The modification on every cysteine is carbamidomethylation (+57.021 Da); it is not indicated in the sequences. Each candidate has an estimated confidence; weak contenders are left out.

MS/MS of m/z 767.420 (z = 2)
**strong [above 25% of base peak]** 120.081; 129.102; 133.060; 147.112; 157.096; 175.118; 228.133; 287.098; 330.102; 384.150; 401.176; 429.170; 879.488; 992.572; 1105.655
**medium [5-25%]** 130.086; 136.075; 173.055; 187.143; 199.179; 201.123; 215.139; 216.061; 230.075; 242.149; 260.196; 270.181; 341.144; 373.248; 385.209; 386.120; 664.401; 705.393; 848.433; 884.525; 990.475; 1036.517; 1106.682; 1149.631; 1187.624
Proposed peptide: (carb)-GDNVLINTFSGLLK [90%]
Elemental formula: C68H112N18O22
Calculated mass: 1532.8199 Da
Measured neutral mass: 1532.825 Da
Stretches of unproven order: G1-D2, N7-T8, F9-L12
Assignments:
- 120.08: imm. F
- 129.10: y1-H2O
- 130.09: y1-NH3
- 147.11: y1
- 216.06: b2
- 228.13: IN internal
- 230.08: DN internal
- 260.20: y2
- 330.10: b3
- 401.18: a4
- 429.17: b4
- 664.40: y6
- 879.49: y8
- 992.57: y9
- 1105.66: y10

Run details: Organism of origin: Homo sapiens. The sample: run type: fraction series; strain: HEK293; material: cells; dose: 1 mg peptide; fraction: 01. Proteins were digested with trypsin. Fragmentation used: HCD.